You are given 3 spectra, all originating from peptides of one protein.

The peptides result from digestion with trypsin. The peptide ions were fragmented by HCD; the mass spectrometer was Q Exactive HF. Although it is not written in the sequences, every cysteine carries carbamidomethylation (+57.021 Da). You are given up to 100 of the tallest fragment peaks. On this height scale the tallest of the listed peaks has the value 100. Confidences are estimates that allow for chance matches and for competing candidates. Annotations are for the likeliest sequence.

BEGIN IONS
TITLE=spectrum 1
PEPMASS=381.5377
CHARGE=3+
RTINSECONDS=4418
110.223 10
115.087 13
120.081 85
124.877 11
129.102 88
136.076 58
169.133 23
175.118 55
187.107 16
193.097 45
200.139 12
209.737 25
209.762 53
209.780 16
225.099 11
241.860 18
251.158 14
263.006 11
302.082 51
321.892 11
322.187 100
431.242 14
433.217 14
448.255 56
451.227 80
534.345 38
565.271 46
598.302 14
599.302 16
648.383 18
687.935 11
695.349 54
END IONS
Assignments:
y1 +R	175.118
y2 +F	322.187
y3 +E	451.227
y4 +F	598.302
y5 +P	695.349
b4	448.255
y3-H2O	433.217
a2	193.097
F immonium	120.081
Y immonium	136.076
Hits:
1. GYKVPFEFR | confident, 99%

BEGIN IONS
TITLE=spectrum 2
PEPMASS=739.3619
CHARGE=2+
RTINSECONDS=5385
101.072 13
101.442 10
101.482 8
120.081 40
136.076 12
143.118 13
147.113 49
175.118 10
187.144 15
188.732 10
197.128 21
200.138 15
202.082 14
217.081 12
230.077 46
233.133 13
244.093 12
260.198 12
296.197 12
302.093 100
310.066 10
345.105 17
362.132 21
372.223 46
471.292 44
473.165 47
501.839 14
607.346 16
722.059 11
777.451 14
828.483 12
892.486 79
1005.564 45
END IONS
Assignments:
y1 +K	147.113
y2 +I	260.198
y5 +SM[+15.9949]L	607.346
y7 +GL	777.451
y8 +D	892.486
y9 +I	1005.564
b2 +ND	230.077
b3 +D	345.105
b4 +Q	473.165
y8-CH4SO	828.483
a2	202.082
internal-DQ	244.093
Q immonium	101.072
Hits:
1. NDDQIDGLSM[+15.9949]LIK | confident, 99%

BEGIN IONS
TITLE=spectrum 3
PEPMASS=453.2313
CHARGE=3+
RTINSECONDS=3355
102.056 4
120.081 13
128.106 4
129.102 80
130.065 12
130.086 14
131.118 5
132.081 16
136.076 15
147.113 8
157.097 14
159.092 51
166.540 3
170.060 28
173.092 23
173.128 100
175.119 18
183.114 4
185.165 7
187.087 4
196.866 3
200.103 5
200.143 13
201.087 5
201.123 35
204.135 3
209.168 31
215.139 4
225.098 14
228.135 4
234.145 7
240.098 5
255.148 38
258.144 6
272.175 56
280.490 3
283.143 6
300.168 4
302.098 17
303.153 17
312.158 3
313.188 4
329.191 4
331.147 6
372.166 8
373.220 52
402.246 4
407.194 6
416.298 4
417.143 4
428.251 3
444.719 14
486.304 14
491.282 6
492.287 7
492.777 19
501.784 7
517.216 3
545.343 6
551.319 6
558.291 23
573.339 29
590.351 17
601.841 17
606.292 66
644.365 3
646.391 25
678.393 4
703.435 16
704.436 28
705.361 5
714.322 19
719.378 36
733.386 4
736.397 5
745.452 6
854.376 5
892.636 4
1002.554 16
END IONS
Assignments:
y1 +R	175.119
y2 +P	272.175
y3 +T	373.220
y4 +I	486.304
y5 +S	573.339
b2 +SH	225.098
b3 +F	372.166
b7	714.322
y2-NH3	255.148
y11-H2O 2+	558.291
b9-H2O	854.376
F immonium	120.081
Hits:
1. SHFLDGGASITPR | confident, 99%
Likely co-fragmented peptide: GVTVEQVTELRK/3 at m/z 453.59, with y1 147.113, b2 157.097, b3 258.144, y3 416.298, y4 545.343, y5 646.391, y6 745.452, y8 1002.554

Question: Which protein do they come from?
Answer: ATP synthase gamma chain (atpG, A0A3S6QPK7, Liquorilactobacillus hordei).

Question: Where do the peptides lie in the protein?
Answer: SHFLDGGASITPR (60-72), NDDQIDGLSMLIK (80-92), GYKVPFEFR (152-160).

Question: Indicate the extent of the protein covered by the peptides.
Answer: The protein has 320 residues and they cover 35 of them (11%).